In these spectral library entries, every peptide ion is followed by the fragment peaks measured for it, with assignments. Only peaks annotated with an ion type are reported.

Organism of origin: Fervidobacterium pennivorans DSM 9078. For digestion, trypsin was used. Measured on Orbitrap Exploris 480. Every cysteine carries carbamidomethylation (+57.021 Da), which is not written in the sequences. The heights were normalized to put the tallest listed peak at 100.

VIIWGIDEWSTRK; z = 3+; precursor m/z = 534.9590
129.102 6 y1-H2O
130.086 3 y1-NH3
143.118 13 internal GI-CO
147.112 6 y1
159.091 45 Imm-W
171.113 5 internal GI
185.165 100 a2
199.180 9 internal II-CO
213.160 49 b2
227.175 3 internal II
244.108 15 internal WG
245.077 3 internal DE
272.175 22 internal IW-CO
286.139 3 internal GID
300.170 14 internal IW
326.243 3 b3
357.192 16 internal IWG
394.707 4 y6-H2O^2
403.711 3 y6^2
404.261 3 y3
461.223 6 y7^2
472.220 4 internal WGID
491.293 17 y4
517.768 4 y8^2
546.277 24 y9^2
630.804 13 y10-NH3^2
639.315 32 y10^2
677.373 21 y5
695.862 7 y11^2
788.405 3 y6-H2O
806.415 21 y6
903.438 3 y7-H2O
921.441 42 y7
1034.531 8 y8
1073.538 3 y9-H2O
1074.525 5 y9-NH3
1091.546 64 y9
1277.622 13 y10
Conf.: confident

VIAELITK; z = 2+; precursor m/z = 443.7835
129.102 48 y1-H2O
130.086 11 y1-NH3
147.113 19 y1
185.165 100 a2
213.160 19 b2
230.150 4 y2-H2O
248.161 25 y2
314.171 37 internal IAE
361.244 12 y3
427.255 11 internal IAEL
474.333 10 y4
674.408 69 y6
787.497 15 y7
Conf.: confident

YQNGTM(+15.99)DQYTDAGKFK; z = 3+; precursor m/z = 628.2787
120.080 18 Imm-F
129.102 41 y1-H2O
130.086 19 y1-NH3
136.075 100 Imm-Y
147.112 39 y1
274.119 5 b2-H2O
275.100 7 b2-NH3
292.128 20 b2
294.180 9 y2
479.296 6 y4
550.333 14 y5
665.361 10 y6
766.409 19 y7
929.470 16 y8
1040.497 5 y9-NH3
1172.556 5 y10
Conf.: confident

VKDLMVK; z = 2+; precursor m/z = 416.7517
129.102 100 y1-H2O
130.086 14 y1-NH3
147.113 21 y1
228.171 6 b2
246.181 14 y2
343.196 3 b3
357.214 3 internal KDL
358.703 10 y6-NH3^2
360.158 14 internal DLM
367.216 7 y6^2
377.221 5 y3
490.309 8 y4
559.328 2 a5
587.320 8 b5
605.333 30 y5
733.428 22 y6
Conf.: confident

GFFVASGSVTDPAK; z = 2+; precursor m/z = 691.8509
120.081 100 Imm-F
129.102 29 y1-H2O
130.086 7 y1-NH3
141.102 8 internal PA-CO
147.113 18 y1
159.077 4 internal AS
169.097 9 internal PA
171.113 3 internal VA
177.102 21 a2
187.108 19 internal SV
201.123 3 y2-NH3
205.097 23 b2
218.150 4 y2
219.149 18 internal FV-CO
240.136 4 internal VAS-H2O
247.144 8 internal FV
258.145 7 internal VAS
284.124 5 internal DPA
315.203 51 y3
352.165 38 b3
430.229 6 y4
451.230 5 b4
531.277 10 y5
630.344 4 y6
717.375 6 y7
774.399 19 y8
861.431 36 y9
914.457 7 y10-H2O
932.467 57 y10
1031.533 17 y11
1178.604 3 y12
Conf.: confident